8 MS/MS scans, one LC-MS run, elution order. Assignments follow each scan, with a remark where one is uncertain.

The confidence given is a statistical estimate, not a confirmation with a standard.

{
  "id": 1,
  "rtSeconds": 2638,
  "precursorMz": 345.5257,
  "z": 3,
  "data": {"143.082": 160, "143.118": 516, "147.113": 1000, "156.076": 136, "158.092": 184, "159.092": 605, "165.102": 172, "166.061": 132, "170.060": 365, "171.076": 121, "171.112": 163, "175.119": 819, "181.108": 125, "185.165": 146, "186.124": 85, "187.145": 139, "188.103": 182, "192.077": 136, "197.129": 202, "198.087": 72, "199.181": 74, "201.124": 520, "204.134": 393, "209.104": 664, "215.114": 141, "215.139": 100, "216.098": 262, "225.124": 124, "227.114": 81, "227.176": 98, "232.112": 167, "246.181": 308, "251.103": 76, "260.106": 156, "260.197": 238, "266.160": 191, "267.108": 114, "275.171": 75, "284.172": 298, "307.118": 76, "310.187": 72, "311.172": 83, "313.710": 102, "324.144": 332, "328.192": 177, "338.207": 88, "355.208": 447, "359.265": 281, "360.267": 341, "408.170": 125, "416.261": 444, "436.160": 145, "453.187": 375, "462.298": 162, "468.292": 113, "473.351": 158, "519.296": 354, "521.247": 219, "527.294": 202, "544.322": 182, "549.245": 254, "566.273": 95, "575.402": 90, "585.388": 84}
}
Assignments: 147.113 y1 +K, 284.172 y2 +H, 355.208 y3 +A, 468.292 y4 +L, 324.144 b2 +WH, 453.187 b3 +E, 566.273 b4 +L, 266.160 y2-H2O, 159.092 Imm-W
Putative IDs:
- WHELLAHK via the M+1 peak (99%)
Molecular formula: C49H72N14O11; From protein: Acid ceramidase (Asah1, Q6P7S1); Organism: Rattus norvegicus; Measured neutral mass: 1033.555 Da (M+1 peak)

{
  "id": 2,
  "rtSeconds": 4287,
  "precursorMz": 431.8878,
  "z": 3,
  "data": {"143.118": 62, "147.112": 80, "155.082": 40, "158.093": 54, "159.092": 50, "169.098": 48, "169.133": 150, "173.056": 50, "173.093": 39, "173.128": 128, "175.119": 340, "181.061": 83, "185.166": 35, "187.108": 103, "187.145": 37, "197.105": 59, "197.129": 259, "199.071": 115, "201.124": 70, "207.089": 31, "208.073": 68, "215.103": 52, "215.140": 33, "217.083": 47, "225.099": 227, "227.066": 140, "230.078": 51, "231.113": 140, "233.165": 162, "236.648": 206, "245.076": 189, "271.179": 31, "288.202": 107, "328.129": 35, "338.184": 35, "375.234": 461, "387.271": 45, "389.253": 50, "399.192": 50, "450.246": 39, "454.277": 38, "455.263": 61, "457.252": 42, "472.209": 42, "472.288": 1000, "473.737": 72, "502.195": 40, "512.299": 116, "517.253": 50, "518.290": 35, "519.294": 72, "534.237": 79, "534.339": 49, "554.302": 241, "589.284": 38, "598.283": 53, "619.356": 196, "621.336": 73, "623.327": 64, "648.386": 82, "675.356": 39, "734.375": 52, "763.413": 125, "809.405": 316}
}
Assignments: 175.119 y1 +R, 389.253 y3 +IT, 623.327 y5 +D(-h2o)H, 809.405 y6 +W, 473.737 y7²⁺ +H, 517.253 y8²⁺ +S, 158.093 y1-NH3, 233.165 a2, 159.092 Imm-W
Putative IDs:
- FLSHWD(-h2o)HITR (85%)
- none of these (15%)
Molecular formula: C61H84N18O14; From protein: Enoyl-CoA hydratase, mitochondrial (Echs1, P14604); Organism: Rattus norvegicus; Measured neutral mass: 1292.642 Da

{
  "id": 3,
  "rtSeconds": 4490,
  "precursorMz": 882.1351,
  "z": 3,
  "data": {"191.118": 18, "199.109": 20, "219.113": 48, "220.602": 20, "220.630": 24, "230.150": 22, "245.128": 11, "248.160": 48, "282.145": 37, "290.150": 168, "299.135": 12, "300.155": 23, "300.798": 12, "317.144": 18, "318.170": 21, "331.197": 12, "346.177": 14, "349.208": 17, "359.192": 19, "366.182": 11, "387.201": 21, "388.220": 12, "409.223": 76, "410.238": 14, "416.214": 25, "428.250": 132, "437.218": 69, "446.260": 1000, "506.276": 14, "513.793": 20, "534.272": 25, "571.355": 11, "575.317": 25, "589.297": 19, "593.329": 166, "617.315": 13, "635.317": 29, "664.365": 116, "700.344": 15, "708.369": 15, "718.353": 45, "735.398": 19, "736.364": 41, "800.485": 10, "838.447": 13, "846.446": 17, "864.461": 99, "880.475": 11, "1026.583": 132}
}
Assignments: 800.485 y7, 1026.583 y9 +PE, 513.793 y9²⁺, 317.144 b3 +TTN, 416.214 b4 +V, 299.135 b3-H2O, 388.220 a4
Putative IDs:
- TTNVVEESKDAGATTIPETKPEVVK via the M+1 peak (60%)
- none of these (40%)
Measured neutral mass: 2643.383 Da (M+1 peak)

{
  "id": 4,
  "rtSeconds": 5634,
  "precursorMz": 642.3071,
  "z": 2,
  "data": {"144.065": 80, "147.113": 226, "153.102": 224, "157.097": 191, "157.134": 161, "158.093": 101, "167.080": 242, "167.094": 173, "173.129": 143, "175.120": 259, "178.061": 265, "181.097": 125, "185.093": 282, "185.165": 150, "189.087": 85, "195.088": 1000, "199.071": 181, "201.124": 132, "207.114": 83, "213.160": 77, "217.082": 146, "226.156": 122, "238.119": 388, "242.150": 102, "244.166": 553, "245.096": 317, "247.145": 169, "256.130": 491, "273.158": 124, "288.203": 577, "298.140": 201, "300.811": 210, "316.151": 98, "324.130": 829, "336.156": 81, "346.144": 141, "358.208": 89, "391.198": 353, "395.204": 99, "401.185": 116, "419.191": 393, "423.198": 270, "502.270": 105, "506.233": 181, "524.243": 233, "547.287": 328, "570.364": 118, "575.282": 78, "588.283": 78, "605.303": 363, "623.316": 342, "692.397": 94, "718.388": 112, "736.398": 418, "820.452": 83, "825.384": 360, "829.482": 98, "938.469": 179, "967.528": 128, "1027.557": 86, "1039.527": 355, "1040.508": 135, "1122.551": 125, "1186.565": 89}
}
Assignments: 175.120 y1 +R, 288.203 y2 +I, 605.303 y4 +W(ox)D, 825.384 y6 +GY, 938.469 y7 +L, 1039.527 y8 +T, 1186.565 y9 +M(ox), 245.096 b2 +PM(ox), 346.144 b3 +T, 158.093 y1-NH3, 588.283 y4-NH3, 181.097 b2-CH4SO
Putative IDs:
- PM(ox)TLGYW(ox)DIR (70%)
- none of these (30%)
Measured neutral mass: 1282.600 Da

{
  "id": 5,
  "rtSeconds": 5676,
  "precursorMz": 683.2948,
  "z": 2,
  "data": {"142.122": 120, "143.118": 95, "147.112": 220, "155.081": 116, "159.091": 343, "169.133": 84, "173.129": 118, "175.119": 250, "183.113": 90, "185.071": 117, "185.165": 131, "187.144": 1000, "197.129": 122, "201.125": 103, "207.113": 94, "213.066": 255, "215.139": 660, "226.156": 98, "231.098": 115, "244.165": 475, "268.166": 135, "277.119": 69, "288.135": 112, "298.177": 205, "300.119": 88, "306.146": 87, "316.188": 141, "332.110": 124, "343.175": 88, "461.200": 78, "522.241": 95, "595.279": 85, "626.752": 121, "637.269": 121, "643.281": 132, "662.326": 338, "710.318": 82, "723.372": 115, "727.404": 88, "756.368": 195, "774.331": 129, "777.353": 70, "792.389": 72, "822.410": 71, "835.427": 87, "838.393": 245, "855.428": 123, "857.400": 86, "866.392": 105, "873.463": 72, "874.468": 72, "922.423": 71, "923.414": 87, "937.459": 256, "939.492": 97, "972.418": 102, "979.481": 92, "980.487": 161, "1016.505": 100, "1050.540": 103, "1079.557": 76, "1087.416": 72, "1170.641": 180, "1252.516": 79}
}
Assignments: 147.112 y1 +K, 244.165 y2 +P, 522.241 y4 +MM(ox), 637.269 y5 +D, 774.331 y6 +H, 461.200 y7²⁺ +F, 626.752 y10²⁺ +TDD, 215.139 b2 +IT, 226.156 y2-H2O, 857.400 y7-CH4SO, 972.418 y8-CH4SO, 197.129 b2-H2O, 187.144 a2, 332.110 int. TDD
Putative IDs:
- ITDDFHDMM(ox)PK (55%)
- ITDDFHDM(ox)MPK (45%)
The site of the modification is ambiguous.
From protein: Endoplasmin (Hsp90b1, Q66HD0); Organism: Rattus norvegicus; Measured neutral mass: 1364.575 Da

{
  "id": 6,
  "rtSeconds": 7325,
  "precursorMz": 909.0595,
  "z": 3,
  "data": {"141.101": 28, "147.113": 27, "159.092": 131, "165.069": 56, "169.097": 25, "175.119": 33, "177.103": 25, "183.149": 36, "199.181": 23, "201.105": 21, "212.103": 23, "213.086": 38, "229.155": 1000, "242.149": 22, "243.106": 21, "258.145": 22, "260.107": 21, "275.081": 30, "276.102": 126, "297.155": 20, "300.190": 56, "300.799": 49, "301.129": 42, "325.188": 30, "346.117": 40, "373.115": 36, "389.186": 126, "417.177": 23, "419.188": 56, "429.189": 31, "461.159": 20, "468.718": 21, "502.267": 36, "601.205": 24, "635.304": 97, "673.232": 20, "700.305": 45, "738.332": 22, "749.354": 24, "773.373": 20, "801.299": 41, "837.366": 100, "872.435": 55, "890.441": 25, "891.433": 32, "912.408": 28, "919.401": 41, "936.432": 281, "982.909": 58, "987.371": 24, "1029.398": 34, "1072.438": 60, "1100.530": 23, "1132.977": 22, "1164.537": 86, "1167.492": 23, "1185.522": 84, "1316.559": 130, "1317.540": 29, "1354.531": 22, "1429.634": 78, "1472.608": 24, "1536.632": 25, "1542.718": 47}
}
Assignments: 229.155 y2 +PL, 300.190 y3 +A, 700.305 b6, 837.366 b7 +H, 419.188 b7²⁺, 936.432 b8 +V, 468.718 b8²⁺, 1164.537 b10 +PM, 1536.632 b13 +PC(cam)D, 982.909 b16²⁺ +WNQ, 1132.977 b18²⁺ +WN, 872.435 b8-CH4SO, 919.401 b8-NH3, 1100.530 b10-CH4SO, 141.101 int. AP-CO, 169.097 int. AP, 243.106 int. NQ, 275.081 int. NC(cam), 301.129 int. WN, 346.117 int. NC(cam)A, 373.115 int. PC(cam)D, 429.189 int. WNQ, 461.159 int. WNC(cam), 601.205 int. PMPC(cam)D, 673.232 int. PC(cam)DWN, 801.299 int. PC(cam)DWNQ, 159.092 Imm-W
Putative IDs:
- M(ox)SHTLNHVPMPC(cam)DWNQWNC(cam)APL via the M+1 peak (85%)
- none of these (15%)
Molecular formula: C117H170N34O34S4; From protein: Glycine N-acyltransferase-like protein (Glyatl1, B1H250); Organism: Rattus norvegicus; Measured neutral mass: 2724.157 Da (M+1 peak)

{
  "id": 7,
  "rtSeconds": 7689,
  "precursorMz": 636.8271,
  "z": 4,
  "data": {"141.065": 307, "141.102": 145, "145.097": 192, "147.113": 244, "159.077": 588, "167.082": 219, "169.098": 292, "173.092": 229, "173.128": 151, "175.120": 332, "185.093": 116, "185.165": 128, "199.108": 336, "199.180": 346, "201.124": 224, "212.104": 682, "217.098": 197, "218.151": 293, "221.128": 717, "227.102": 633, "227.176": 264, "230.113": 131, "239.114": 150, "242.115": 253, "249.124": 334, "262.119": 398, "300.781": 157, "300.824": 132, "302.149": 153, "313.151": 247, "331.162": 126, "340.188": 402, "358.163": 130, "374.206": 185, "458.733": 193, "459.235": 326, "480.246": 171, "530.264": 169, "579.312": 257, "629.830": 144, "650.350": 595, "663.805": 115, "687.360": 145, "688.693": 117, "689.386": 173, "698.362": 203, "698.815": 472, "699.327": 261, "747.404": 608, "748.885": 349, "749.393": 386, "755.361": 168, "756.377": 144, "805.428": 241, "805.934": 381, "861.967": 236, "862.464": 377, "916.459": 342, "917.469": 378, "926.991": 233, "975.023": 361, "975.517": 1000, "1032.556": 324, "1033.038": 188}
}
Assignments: 147.113 y1 +K, 218.151 y2 +A, 480.246 y4 +FD, 579.312 y5 +V, 650.350 y6 +A, 747.404 y7 +P, 374.206 y7²⁺, 698.815 b13²⁺, 755.361 b14²⁺ +L, 201.124 y2-NH3
Putative IDs:
- GDLSGHFEHVM(ox)VALITAPAVFDAK via the M+3 peak (85%)
- none of these (15%)
Molecular formula: C115H177N29O34S; From protein: Annexin A3 (Anxa3, P14669); Organism: Rattus norvegicus; Measured neutral mass: 2543.279 Da (M+3 peak)

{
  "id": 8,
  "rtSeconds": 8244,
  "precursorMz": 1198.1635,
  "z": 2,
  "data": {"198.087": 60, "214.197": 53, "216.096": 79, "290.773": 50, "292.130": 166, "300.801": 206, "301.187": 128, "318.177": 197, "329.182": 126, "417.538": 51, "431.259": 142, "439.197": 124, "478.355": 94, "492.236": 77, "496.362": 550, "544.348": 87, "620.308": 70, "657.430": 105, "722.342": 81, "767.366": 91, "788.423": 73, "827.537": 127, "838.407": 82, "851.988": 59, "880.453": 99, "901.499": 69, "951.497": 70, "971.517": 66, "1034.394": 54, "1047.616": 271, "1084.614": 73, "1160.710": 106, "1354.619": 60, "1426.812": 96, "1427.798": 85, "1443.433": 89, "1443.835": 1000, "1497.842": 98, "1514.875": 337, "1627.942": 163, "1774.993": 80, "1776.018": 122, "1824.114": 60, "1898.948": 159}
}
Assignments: 318.177 y3 +NGK, 431.259 y4 +L, 544.348 y5 +L, 657.430 y6 +L, 827.537 y8 +GL, 1047.616 y10 +GY, 1160.710 y11 +I, 1443.835 y13 +PW, 1514.875 y14 +A, 1627.942 y15 +L, 1774.993 y16 +F, 216.096 b3 +ASG, 329.182 b4 +I, 492.236 b5 +Y, 620.308 b6 +Q, 767.366 b7 +F, 880.453 b8 +L, 951.497 b9 +A, 1426.812 y13-NH3, 1497.842 y14-NH3, 198.087 b3-H2O, 301.187 a4, 292.130 int. YQ, 439.197 int. YQF
Putative IDs:
- ASGIYQFLAPWIGYGLLLLNGK via the M+1 peak (99%)
Molecular formula: C117H176N26O28; Measured neutral mass: 2394.312 Da (M+1 peak)

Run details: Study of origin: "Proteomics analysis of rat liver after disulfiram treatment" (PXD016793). Biological source: Rattus norvegicus. Sample details: strain: Sprague-Dawley; material: liver; treatment: disulfiram; dose: 100 mg/kg body weight; medium: standard diet; time: 12 weeks. The proteins were cleaved with trypsin. How were the spectra acquired? On Q Exactive, using HCD.